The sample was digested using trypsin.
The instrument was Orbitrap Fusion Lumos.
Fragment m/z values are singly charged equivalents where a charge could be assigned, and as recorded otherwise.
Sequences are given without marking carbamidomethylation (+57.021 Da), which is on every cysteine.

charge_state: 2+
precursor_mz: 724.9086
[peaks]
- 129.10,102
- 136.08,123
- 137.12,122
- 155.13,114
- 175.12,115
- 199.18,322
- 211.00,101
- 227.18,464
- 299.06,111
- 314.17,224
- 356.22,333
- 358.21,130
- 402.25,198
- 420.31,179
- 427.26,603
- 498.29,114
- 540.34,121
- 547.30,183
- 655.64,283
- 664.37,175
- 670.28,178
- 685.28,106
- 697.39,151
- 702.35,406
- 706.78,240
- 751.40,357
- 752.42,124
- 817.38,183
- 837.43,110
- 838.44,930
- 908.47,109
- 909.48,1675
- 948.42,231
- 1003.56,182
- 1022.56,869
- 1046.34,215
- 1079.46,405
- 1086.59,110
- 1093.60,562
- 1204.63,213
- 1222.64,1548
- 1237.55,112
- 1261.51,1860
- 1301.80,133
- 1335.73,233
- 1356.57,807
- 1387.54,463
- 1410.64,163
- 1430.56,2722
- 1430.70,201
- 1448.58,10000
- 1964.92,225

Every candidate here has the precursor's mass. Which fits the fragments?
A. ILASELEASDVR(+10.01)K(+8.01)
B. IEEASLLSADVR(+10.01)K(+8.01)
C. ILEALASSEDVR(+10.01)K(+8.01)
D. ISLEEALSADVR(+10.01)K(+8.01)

ILEALASSEDVR(+10.01)K(+8.01), listed as C.

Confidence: 99%
Peaks accounted for:
m/z 137.12: y1-H2O
m/z 155.13: y1
m/z 199.18: a2
m/z 227.18: b2
m/z 314.17: LEA internal
m/z 356.22: b3
m/z 420.31: y3
m/z 427.26: b4
m/z 540.34: b5
m/z 547.30: y10^2+
m/z 664.37: y5
m/z 751.40: y6
m/z 838.44: y7
m/z 909.48: y8
m/z 1022.56: y9
m/z 1093.60: y10
m/z 1204.63: y11-H2O
m/z 1222.64: y11
m/z 1335.73: y12